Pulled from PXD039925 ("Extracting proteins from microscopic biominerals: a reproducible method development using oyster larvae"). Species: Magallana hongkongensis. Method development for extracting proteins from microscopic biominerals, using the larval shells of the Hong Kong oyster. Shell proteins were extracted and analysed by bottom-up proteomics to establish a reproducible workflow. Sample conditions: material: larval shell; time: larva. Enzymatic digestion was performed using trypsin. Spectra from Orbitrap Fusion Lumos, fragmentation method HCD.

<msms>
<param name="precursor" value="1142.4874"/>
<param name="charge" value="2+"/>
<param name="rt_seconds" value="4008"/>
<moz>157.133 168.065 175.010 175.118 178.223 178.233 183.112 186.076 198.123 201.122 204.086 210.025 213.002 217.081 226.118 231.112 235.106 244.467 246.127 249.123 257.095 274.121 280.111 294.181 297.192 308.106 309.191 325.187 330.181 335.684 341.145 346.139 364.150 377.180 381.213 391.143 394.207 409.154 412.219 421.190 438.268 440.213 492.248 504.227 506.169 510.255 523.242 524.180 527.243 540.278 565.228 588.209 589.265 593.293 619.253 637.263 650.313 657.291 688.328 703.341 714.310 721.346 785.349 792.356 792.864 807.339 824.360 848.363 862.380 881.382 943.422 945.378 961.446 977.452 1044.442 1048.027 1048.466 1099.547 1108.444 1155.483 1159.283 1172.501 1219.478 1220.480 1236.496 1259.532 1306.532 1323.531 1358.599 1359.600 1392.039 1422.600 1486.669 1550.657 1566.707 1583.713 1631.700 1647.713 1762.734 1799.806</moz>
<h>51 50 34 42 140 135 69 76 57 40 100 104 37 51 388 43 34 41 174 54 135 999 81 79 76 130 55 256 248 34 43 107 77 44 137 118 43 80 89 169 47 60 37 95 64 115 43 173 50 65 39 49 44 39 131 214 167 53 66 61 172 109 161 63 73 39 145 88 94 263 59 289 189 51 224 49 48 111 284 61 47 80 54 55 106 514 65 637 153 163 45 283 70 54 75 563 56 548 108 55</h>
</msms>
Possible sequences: {"LC(cam)FTDPQVSQYC(cam)AGMESYK": "99%"}
Modifications: carbamidomethylation on C2 and carbamidomethylation on C12 | Monoisotopic mass: 2282.9646 Da | Matched intensity: 55% | Bonds covered: 13 of 18 | Neutral mass: 2282.960 Da
Labelled peaks: {"274.121": "b2", "1323.531": "y11", "1647.713": "y14", "226.118": "int(PQ)", "945.378": "y8", "1108.444": "y9", "1422.600": "y12", "325.187": "int(PQV)", "637.263": "b5", "961.446": "b8", "246.127": "a2", "524.180": "int(C(cam)FTD)", "714.310": "y6", "421.190": "b3", "785.349": "y7", "824.360": "y14++", "619.253": "b5-H2O", "308.106": "int(C(cam)F)", "391.143": "int(C(cam)FT-H2O)", "1762.734": "y15", "346.139": "int(FTD-H2O)", "1236.496": "y10", "504.227": "b4-H2O", "862.380": "b7", "412.219": "int(PQVS)", "280.111": "int(C(cam)F-CO)", "409.154": "int(C(cam)FT)", "364.150": "int(FTD)", "540.278": "int(PQVSQ)", "703.341": "int(PQVSQY)", "440.213": "int(DPQV)", "198.123": "int(PQ-CO)", "1220.480": "y10-NH3 isotope", "1219.478": "y10-NH3", "249.123": "int(FT)", "1550.657": "y13", "657.291": "y5", "217.081": "int(TD)", "1048.466": "b9", "231.112": "int(FT-H2O)", "341.145": "int(DPQ)"}